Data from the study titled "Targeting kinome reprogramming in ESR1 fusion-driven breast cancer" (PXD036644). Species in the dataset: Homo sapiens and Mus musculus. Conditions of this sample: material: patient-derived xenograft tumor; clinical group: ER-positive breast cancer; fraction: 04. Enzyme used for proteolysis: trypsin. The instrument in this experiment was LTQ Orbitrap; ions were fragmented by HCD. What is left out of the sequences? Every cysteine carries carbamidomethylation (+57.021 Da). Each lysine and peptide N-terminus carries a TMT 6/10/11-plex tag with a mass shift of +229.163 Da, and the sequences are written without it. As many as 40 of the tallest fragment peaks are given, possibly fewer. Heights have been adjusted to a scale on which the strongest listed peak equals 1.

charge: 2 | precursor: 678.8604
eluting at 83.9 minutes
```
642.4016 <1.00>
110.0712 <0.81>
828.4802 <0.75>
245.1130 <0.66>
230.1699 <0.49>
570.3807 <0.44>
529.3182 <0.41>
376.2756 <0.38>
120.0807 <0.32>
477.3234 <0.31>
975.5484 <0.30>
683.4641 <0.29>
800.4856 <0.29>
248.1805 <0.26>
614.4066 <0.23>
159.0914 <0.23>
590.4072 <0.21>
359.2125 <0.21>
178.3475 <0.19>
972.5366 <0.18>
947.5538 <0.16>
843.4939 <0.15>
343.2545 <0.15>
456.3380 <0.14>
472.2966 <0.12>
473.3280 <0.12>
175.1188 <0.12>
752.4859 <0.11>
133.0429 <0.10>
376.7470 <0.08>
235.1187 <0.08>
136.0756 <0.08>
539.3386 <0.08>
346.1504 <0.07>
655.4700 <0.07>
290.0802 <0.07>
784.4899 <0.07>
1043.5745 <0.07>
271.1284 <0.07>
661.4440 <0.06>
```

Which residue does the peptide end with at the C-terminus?
Glutamate, written E.

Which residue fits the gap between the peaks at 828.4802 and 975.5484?
With a residue mass of 147.0684, phenylalanine (F) matches the gap of 147.0682.

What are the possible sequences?
- EIGLWFHPE (very strong)

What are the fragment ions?
245.1130 y2, 359.2125 b1, 472.2966 b2, 529.3182 b3, 642.4016 b4, 828.4802 b5, 975.5484 b6, 614.4066 a4, 800.4856 a5, 947.5538 a6, 235.1187 HP internal, 110.0712 immonium H, 120.0807 immonium F, 159.0914 immonium W, 230.1699 intact tag

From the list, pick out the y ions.
y2.